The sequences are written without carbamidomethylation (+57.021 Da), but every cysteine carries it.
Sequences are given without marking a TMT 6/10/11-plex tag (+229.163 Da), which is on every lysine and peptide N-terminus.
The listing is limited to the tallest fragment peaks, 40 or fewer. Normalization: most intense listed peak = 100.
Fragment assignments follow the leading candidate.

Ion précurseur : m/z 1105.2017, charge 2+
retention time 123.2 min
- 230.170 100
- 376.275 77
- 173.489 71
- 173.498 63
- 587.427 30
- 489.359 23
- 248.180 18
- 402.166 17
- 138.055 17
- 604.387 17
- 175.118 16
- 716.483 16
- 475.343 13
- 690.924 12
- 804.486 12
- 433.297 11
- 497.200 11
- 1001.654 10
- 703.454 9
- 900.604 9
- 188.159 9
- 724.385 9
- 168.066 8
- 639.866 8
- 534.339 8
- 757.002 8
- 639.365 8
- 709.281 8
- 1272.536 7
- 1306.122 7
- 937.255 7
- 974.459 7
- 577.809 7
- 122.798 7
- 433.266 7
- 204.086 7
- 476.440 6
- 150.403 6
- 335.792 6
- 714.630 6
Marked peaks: 376.275 (y1 +K), 489.359 (y2 +L), 716.483 (y5 +GGI), 900.604 (y7 +AL), 1001.654 (y8 +T), 587.427 (b1 +K), 690.924 (b9^2+), 804.486 (b12^2+ +LGG), 230.170 (intact tag)
Peptide call: KHGNTVLTALGGILK (confidence 99%)
Formula: C92[13C]12H180N23[15N]3O25 | Theoretical neutral mass: 2208.3927 Da | Intensity explained: 41% | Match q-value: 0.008 | Measured neutral mass: 2208.389 Da | Stretches of unproven order: H2-L7

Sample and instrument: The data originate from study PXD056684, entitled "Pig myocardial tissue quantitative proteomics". Sample: Sus scrofa domesticus. The sample: strain: Large White; material: myocardial tissue. Cleaved with trypsin. The mass spectrometer used was Orbitrap Fusion, with HCD as the fragmentation method.